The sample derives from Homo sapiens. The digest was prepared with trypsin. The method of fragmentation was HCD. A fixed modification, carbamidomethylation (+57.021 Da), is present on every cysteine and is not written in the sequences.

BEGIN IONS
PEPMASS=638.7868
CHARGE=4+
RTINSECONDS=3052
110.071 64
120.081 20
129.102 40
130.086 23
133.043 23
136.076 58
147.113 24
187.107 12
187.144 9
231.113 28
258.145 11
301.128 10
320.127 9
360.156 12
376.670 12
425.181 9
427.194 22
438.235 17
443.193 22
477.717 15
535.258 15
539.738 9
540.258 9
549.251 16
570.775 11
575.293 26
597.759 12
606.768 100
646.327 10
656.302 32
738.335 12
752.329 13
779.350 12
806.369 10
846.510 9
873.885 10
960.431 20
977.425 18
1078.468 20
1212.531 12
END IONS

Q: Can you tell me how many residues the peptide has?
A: It has 21 residues.

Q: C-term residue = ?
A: K = lysine.

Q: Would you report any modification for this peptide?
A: Yes, it has cyclisation to pyroglutamate on the N-terminus.

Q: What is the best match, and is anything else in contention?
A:
- (pyro)-QFTTLDRDHDVYTGNCAHYQK, probability 99%

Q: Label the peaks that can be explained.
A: 110.071 [imm. H]; 120.081 [imm. F]; 129.102 [y1-H2O]; 130.086 [y1-NH3]; 133.043 [imm. C(cam)]; 136.076 [imm. Y]; 147.113 [y1]; 231.113 [a2]; 258.145 [y2-NH3]; 301.128 [HY internal]; 360.156 [b3]; 438.235 [y3]; 443.193 [b4-H2O]; 539.738 [y9 2+]; 540.258 [b9-H2O 2+]; 549.251 [b9 2+]; 575.293 [y4]; 597.759 [b10-H2O 2+]; 606.768 [b10 2+]; 646.327 [y5]; 656.302 [b11 2+]; 779.350 [b13-H2O 2+]; 806.369 [y6]; 873.885 [b15 2+]; 960.431 [b8]; 977.425 [y8]; 1078.468 [y9]; 1212.531 [b10]